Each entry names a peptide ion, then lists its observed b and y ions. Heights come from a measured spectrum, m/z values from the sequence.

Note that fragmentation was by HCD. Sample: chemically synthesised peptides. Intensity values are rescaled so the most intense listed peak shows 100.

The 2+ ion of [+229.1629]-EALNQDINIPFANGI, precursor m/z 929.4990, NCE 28
303.166 [8] "y3+"
543.334 [9] "b3+"
618.325 [88] "y6+"
657.377 [5] "b4+"
731.409 [6] "y7+"
785.435 [4] "b5+"
900.462 [18] "b6+"
1013.547 [18] "b7+"
1127.589 [50] "b8+"
1240.673 [100] "b9+"
1484.795 [6] "b11+"

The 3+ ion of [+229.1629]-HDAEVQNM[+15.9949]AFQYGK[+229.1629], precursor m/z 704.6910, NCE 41
241.632 [5] "b2++"
277.150 [11] "b3++"
341.672 [33] "b4++"
367.229 [13] "b1+"
376.276 [19] "y1+"
391.206 [18] "b5++"
433.297 [77] "y2+"
455.235 [28] "b6++"
482.256 [32] "b2+"
512.256 [33] "b7++"
553.293 [24] "b3+"
585.774 [22] "b8++"
596.361 [70] "y3+"
682.336 [100] "b4+"
724.419 [29] "y4+"
781.404 [54] "b5+"
871.488 [22] "y5+"
909.463 [26] "b6+"
942.525 [9] "y6+"
1023.506 [13] "b7+"

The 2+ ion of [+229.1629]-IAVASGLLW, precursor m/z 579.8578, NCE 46
205.097 [38] "y1+"
318.181 [11] "y2+"
343.254 [53] "b1+"
414.291 [93] "b2+"
513.360 [93] "b3+"
584.397 [47] "b4+"
671.429 [57] "b5+"
728.450 [100] "b6+"
841.534 [8] "b7+"

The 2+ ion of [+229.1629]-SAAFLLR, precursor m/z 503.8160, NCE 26
175.119 [93] "y1+"
288.203 [5] "y2+"
317.202 [9] "b1+"
388.239 [7] "b2+"
459.276 [15] "b3+"
548.355 [3] "y4+"
606.345 [55] "b4+"
619.393 [8] "y5+"
690.430 [13] "y6+"
719.429 [100] "b5+"
832.513 [69] "b6+"

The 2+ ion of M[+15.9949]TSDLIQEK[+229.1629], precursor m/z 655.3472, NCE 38
249.090 [42] "b2+"
336.122 [4] "b3+"
376.276 [61] "y1+"
451.149 [39] "b4+"
505.318 [57] "y2+"
564.233 [9] "b5+"
633.377 [100] "y3+"
746.461 [52] "y4+"
859.545 [16] "y5+"
974.572 [10] "y6+"
1061.604 [12] "y7+"

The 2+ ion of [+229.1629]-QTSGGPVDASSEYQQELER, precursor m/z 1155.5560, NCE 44
175.119 [66] "y1+"
304.162 [12] "y2+"
358.229 [100] "b1+"
417.246 [20] "y3+"
459.276 [30] "b2+"
546.308 [26] "b3+"
603.330 [25] "b4+"
660.351 [56] "b5+"
674.347 [6] "y5+"
856.473 [12] "b7+"
965.469 [18] "y7+"
971.500 [28] "b8+"
1042.537 [6] "b9+"
1094.511 [6] "y8+"
1129.569 [5] "b10+"
1181.543 [5] "y9+"
1339.612 [31] "y11+"
1454.639 [5] "y12+"

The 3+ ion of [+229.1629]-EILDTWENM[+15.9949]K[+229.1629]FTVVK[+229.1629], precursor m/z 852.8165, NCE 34
359.213 [78] "b1+"
376.276 [78] "y1+"
472.297 [44] "b2+"
475.344 [44] "y2+"
574.413 [33] "y3+"
585.381 [33] "b3+"
590.397 [22] "y6++"
675.460 [44] "y4+"
700.408 [100] "b4+"
720.936 [22] "y8++"
801.456 [22] "b5+"
822.529 [33] "y5+"
867.960 [11] "b10++"
929.021 [33] "y11++"
987.535 [11] "b6+"
1116.578 [22] "b7+"

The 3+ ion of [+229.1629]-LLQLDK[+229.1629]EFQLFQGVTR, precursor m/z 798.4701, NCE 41
175.119 [59] "y1+"
276.167 [14] "y2+"
343.254 [100] "b1+"
375.235 [4] "y3+"
432.257 [24] "y4+"
456.338 [58] "b2+"
560.315 [16] "y5+"
584.397 [58] "b3+"
585.387 [28] "b6++"
649.908 [49] "b7++"
697.481 [15] "b4+"
707.383 [26] "y6+"
723.442 [28] "b8++"
787.471 [70] "b9++"
791.451 [58] "y11++"
812.508 [52] "b5+"
820.468 [22] "y7+"
844.013 [31] "b10++"
848.965 [7] "y12++"
905.507 [11] "y13++"
917.548 [9] "b11++"
948.526 [17] "y8+"
969.536 [9] "y14++"
981.577 [5] "b12++"
1010.088 [5] "b13++"
1026.078 [15] "y15++"
1059.622 [1] "b14++"
1095.595 [30] "y9+"
1110.146 [9] "b15++"
1224.637 [15] "y10+"
1298.808 [1] "b7+"
1445.877 [1] "b8+"
1581.895 [3] "y11+"
1696.922 [2] "y12+"
1810.006 [1] "y13+"

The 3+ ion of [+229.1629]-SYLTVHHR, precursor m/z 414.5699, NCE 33
156.593 [3] "y2++"
175.119 [66] "y1+"
225.122 [57] "y3++"
274.656 [10] "y4++"
312.178 [66] "y2+"
317.202 [25] "b1+"
325.180 [6] "y5++"
381.722 [1] "y6++"
449.237 [99] "y3+"
463.254 [1] "y7++"
465.766 [2] "b6++"
480.266 [100] "b2+"
548.305 [37] "y4+"
593.350 [62] "b3+"
649.353 [30] "y5+"
694.397 [59] "b4+"
762.437 [2] "y6+"
793.466 [12] "b5+"
930.525 [4] "b6+"

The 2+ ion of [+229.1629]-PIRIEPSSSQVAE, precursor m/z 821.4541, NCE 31
148.060 [9] "y1+"
219.098 [13] "y2+"
318.166 [2] "y3+"
440.307 [1] "b2+"
555.329 [4] "b8++"
596.408 [3] "b3+"
598.845 [9] "b9++"
662.875 [100] "b10++"
709.492 [1] "b4+"
712.409 [71] "b11++"
747.927 [43] "b12++"
804.373 [6] "y8+"
838.535 [14] "b5+"
1022.620 [1] "b7+"
1109.652 [3] "b8+"
1196.684 [4] "b9+"
1324.742 [6] "b10+"

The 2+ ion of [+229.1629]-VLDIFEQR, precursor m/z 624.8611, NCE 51
175.119 [36] "y1+"
303.178 [28] "y2+"
329.239 [26] "b1+"
432.220 [2] "y3+"
442.323 [12] "b2+"
557.350 [100] "b3+"
579.289 [2] "y4+"
670.434 [9] "b4+"
692.373 [11] "y5+"
817.502 [1] "b5+"